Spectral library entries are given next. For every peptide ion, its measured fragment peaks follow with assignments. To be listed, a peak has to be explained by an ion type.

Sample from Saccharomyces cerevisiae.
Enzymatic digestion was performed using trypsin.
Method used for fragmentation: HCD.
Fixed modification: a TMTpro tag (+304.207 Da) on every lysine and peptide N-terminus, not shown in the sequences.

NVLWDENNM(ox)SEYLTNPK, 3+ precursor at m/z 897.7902
305.2138  0.10 intact tag
419.2572  0.13 b1
451.3207  0.50 y1
518.3259  0.19 b2
548.3731  0.87 y2
631.4098  0.46 b3
662.4165  0.11 y3
763.4635  1.00 y4
817.4903  0.22 b4
932.5153  0.24 b5
1061.5643  0.09 b6
1175.5997  0.11 b7
Chance of being right: 0.99

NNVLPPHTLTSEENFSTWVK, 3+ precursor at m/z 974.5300
110.0713  0.10 Imm-H
305.2148  0.08 intact tag
316.1870  0.05 int(TLT)
332.1717  0.07 int(PPH)
451.3200  0.33 y1
533.3005  0.14 b2
538.8124  0.12 b7(2+)
550.3880  0.13 y2
604.3736  0.10 a3
632.3694  0.50 b3
687.3954  0.05 b10-H2O(2+)
717.4623  0.09 a4
728.4242  0.05 b4-NH3
736.4674  0.13 y3
745.4528  1.00 b4
804.4426  0.07 b12(2+)
837.5149  0.08 y4
868.9585  0.07 b13(2+)
924.5472  0.20 y5
925.9807  0.11 b14(2+)
1071.6154  0.09 y6
1084.5522  0.07 b17-H2O(2+)
1177.6576  0.06 b8
1185.6593  0.11 y7
1530.7754  0.06 y10
Chance of being right: 0.99

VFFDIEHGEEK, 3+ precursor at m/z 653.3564
110.0711  0.41 Imm-H
120.0805  0.06 Imm-F
195.0872  0.08 int(HG)
249.0977  0.04 int(EH-H2O)
263.1024  0.04 int(FD)
267.1083  0.07 int(EH)
305.2140  0.11 intact tag
306.1193  0.04 int(EHG-H2O)
324.1299  0.06 int(EHG)
376.2880  0.08 a1
404.2828  0.27 b1
410.1708  0.08 int(FFD)
443.2413  0.04 y5-H2O(2+)
451.3203  0.25 y1
452.2465  0.36 y5(2+)
453.1724  0.04 int(EHGE)
551.3517  0.21 b2
573.3105  0.03 y7(2+)
580.3630  0.20 y2
596.8197  0.10 b7(2+)
625.3304  0.08 b8(2+)
647.3527  0.05 prec-H2O(3+)
689.8522  0.08 b9(2+)
698.4204  0.09 b3
709.4058  0.14 y3
754.3737  0.05 b10(2+)
766.4268  0.74 y4
777.8914  0.06 y10(2+)
813.4470  1.00 b4
898.5367  0.05 a5
903.4858  0.23 y5
926.5312  0.32 b5
1014.5165  0.04 y6-H2O
1027.5790  0.08 a6
1032.5261  0.09 y6
1055.5735  0.61 b6
1260.6411  0.04 y8
Chance of being right: 0.99